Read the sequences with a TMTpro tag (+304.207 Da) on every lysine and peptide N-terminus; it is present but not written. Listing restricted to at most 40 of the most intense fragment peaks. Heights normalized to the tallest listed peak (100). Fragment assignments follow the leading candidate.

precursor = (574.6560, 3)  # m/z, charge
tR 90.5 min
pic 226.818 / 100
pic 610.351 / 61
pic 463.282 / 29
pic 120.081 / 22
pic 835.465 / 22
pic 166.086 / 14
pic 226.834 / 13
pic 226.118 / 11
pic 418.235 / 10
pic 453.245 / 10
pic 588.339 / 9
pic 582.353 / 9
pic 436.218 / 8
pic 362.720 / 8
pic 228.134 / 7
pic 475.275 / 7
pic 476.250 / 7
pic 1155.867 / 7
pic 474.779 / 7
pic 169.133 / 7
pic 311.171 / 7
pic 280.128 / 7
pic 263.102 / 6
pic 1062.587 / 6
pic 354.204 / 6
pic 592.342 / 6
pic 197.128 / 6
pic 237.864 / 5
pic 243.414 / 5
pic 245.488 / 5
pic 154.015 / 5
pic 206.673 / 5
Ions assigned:
imm F 120.081
y1+ 166.086
internal PV-CO 169.133
internal PV 197.128
internal PQ 226.118
internal LN 228.134
y2-NH3+ 263.102
y2+ 280.128
internal PVN 311.171
internal PQLN 453.245
b2+ 463.282
y4+ 476.250
a3+ 582.353
b3-H2O+ 592.342
b3+ 610.351
b5+ 835.465
b7+ 1062.587
Matches:
1. GTFPQLNLAPVNF [confident]
Elemental formula: C75[13C]7H125N17[15N]2O21
Calculated mass: 1720.9473 Da
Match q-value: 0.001
Neutral mass: 1720.946 Da
Peptide ends: one end was not made by the enzyme

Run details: The protein sample was treated with trypsin for digestion. These spectra were measured on Orbitrap Fusion Lumos.